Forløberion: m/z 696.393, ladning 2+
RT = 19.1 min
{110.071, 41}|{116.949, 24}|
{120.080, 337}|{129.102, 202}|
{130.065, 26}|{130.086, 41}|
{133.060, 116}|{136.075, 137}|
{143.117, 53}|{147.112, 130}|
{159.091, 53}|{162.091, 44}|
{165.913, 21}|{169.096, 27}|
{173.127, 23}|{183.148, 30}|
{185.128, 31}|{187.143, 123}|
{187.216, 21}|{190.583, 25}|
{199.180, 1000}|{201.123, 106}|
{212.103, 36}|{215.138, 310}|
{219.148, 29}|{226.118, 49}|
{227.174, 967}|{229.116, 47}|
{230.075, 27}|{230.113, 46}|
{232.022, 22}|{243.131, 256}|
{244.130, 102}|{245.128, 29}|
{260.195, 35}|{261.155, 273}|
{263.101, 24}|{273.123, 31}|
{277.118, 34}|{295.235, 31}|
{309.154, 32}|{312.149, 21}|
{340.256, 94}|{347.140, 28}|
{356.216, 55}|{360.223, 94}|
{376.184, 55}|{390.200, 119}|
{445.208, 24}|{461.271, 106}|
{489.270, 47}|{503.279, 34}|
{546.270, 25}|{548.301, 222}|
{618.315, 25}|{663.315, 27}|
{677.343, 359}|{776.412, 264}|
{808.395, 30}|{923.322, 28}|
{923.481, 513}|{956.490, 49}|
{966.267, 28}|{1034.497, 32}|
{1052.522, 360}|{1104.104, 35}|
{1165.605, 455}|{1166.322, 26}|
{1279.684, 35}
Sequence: LLLEFVESTVNK (confidence 0.99)
Modified residues: none; Chemical formula: C64H106N14O20; Matched intensity: 80%; Bonds covered: 10 of 11; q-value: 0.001; Residues whose order the peaks leave open: none
Peak annotations:
147.11	y1
261.16	y2
360.22	y3
461.27	y4
548.30	y5
677.34	y6
776.41	y7
923.48	y8
1052.52	y9
1165.61	y10
227.17	b2
340.26	b3
129.10	y1-H2O
130.09	y1-NH3
244.13	y2-NH3
199.18	a2
173.13	TV-CO internal
201.12	TV internal
215.14	LE-CO internal
229.12	VE internal
243.13	LE internal
277.12	EF internal
356.22	LLE internal
376.18	EFV internal
390.20	LEF internal
489.27	LEFV internal
120.08	immonium F

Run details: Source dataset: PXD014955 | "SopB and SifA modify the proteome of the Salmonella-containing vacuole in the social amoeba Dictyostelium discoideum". Organisms in this study: Dictyostelium discoideum and Salmonella enterica subsp. enterica serovar Typhimurium str. 14028S. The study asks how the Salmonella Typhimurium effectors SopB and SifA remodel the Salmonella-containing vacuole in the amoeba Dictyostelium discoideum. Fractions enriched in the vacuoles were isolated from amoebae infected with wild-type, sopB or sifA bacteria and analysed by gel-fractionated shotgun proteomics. Vacuole-enriched fractions run on NuPAGE 4-12% gel, each lane cut into 10 slices, reduced, alkylated, in-gel trypsin digestion, C18 desalting; nano-LC (EASY-nLC 1000, 15 cm C18, 30 min gradient) on Q Exactive Plus, DDA top-10 HCD. Sample details: fraction: gel slice 7. The protease here was trypsin. Fragmentation: HCD.